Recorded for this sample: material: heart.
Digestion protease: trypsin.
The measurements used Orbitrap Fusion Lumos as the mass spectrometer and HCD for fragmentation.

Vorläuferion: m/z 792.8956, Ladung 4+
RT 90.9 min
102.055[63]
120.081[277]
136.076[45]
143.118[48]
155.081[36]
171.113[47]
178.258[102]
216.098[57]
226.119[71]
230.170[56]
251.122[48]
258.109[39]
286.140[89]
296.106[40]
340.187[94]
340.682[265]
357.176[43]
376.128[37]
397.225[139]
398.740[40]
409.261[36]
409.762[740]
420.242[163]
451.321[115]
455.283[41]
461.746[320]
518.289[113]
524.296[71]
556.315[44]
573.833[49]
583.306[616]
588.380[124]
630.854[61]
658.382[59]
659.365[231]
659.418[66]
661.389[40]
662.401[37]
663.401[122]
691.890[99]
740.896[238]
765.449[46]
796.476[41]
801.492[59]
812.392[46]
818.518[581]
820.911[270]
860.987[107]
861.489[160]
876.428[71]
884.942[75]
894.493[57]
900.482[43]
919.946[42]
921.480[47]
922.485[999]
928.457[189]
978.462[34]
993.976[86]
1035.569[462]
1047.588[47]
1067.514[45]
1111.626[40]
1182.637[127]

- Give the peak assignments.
  y5 (818.52); y5²⁺ (409.76); y7 +ND (1047.59); y7²⁺ (524.30); y8²⁺ +V (573.83); y9²⁺ +N (630.85); y10²⁺ +G (659.37); y11²⁺ +Y (740.90); y12²⁺ +C(cam) (820.91); y13²⁺ +Q (884.94); y14²⁺ +S (928.46); y15²⁺ +M (993.98); y16²⁺ +F (1067.51); b1 +(tmtpro)-D (420.24); b2 +Y (583.31); b5 +PLE (922.49); b6 +L (1035.57); b7 +F (1182.64); y5-NH3 (801.49); y12-NH3²⁺ (812.39); y13-NH3²⁺ (876.43); y14-NH3²⁺ (919.95); a5 (894.49); internal-PG (155.08); internal-SQ (216.10); internal-PLE (340.19); internal-SQC(cam) (376.13); immonium E (102.06); immonium F (120.08); immonium Y (136.08)

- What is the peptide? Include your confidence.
  1. (tmtpro)-DYPLELFMSQC(cam)YGNVNDPGK(tmtpro)GR - 90%